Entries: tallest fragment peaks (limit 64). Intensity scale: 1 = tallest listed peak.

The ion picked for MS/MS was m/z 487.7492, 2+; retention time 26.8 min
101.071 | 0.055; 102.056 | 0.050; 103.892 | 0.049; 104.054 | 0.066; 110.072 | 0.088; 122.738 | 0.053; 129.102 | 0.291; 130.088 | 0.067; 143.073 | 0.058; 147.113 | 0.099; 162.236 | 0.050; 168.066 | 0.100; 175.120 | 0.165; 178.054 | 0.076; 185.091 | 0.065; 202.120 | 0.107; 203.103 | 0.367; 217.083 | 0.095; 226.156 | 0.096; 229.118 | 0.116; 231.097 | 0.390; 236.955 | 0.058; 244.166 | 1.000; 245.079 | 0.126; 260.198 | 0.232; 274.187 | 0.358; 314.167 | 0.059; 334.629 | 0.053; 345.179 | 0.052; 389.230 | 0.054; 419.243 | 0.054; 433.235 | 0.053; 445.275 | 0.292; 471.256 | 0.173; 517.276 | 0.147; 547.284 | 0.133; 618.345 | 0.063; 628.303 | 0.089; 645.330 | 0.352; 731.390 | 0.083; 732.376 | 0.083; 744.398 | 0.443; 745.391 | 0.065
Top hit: TEVQQDVR, probability 98%
PTMs: none; Elemental formula: C39H67N13O16; Matched intensity: 38%; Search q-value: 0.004; Measured neutral mass: 973.484 Da
Fragment matches: y1 at 175.120, y2 at 274.187, y4 at 517.276, y5 at 645.330, y6 at 744.398, b2 at 231.097, y5-NH3 at 628.303, y5-H2O^2 at 314.167, a2 at 203.103, imm(Q) at 101.071, imm(E) at 102.056

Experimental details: The digest was prepared with trypsin. Instrument = Q Exactive; fragmentation = HCD.